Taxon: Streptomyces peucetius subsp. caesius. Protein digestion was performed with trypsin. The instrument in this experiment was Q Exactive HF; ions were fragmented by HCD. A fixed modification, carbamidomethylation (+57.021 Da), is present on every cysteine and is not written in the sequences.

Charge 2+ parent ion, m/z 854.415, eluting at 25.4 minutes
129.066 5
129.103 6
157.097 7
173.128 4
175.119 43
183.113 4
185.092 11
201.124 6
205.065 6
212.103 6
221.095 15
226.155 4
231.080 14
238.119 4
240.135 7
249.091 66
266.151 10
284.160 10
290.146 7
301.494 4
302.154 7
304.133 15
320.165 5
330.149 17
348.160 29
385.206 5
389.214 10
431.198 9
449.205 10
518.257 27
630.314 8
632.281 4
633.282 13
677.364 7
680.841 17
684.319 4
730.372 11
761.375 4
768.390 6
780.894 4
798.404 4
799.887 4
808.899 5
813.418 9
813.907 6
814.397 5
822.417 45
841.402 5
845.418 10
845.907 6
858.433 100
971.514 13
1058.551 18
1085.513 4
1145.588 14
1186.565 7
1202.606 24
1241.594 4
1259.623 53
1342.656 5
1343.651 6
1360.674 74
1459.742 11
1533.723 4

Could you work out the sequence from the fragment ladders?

Precursor at m/z 854.415 and 2+, hence neutral mass 1706.815 Da.

Reading from the C-terminal end, the y series starts at water plus a proton (19.018):
y1 175.119: +156.101 = R
y2 290.146: +115.027 = D
y3 389.214: +99.068 = V
y4 518.257: +129.043 = E
y5 633.282: +115.025 = D
y6 761.375: +128.093 = K
y7 858.433: +97.058 = P
y8 971.514: +113.081 = L/I
y9 1058.551: +87.037 = S
y10 1145.588: +87.037 = S
y11 1202.606: +57.018 = G
y12 1259.623: +57.017 = G
y13 1360.674: +101.051 = T
y14 1459.742: +99.068 = V
Last y ion to whole peptide (MH+): 248.08 = a gap, perhaps M(+15.99) + T

Take a proton (1.007) as the start and read the b series from the N-terminus:
b2 249.091: +248.084 = a gap, perhaps M(+15.99) + T
b3 348.160: +99.069 = V
b4 449.205: +101.045 = T
b ion 1533.723: +1084.518 = residues not identified by this step
Subtracting water and the last b ion from MH+: 156.09 = R

So far the sequence reads <248.084>VTGGSSLPKDEVDR, with masses in place of the unread parts. Any L could be I.

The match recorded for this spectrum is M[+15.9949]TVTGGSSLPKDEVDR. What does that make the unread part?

- M[+15.9949]T: calculated 248.083, observed 248.084
Its calculated mass is 1706.815 Da, and the precursor gives 1706.815.

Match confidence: 99%
Assigned peaks: y7 (858.433) | y13 (1360.674) | b2 (249.091) | y12 (1259.623) | precursor-CH4SO++ (822.417) | y1 (175.119) | b3 (348.160) | y4 (518.257) | y11 (1202.606) | y9 (1058.551) | b3-H2O (330.149) | y13++ (680.841) | a2 (221.095) | y10 (1145.588) | b2-H2O (231.080) | y8 (971.514) | y5 (633.282) | y14 (1459.742) | y14++ (730.372) | b2-CH4SO (185.092) | y3 (389.214) | b4 (449.205) | b3-CH4SO (284.160) | precursor-H2O++ (845.418) | b4-H2O (431.198) | y12++ (630.314) | y2 (290.146) | precursor-NH3++ (845.907) | internal TV (201.124) | y13-NH3 (1343.651) | y7-NH3 (841.402) | y13-H2O (1342.656) | b4-CH4SO (385.206) | a3 (320.165) | internal PKDEVD (684.319) | y6 (761.375) | internal PK (226.155) | y15++ (780.894) | internal TV-H2O (183.113) | b15 (1533.723) | internal TV-CO (173.128)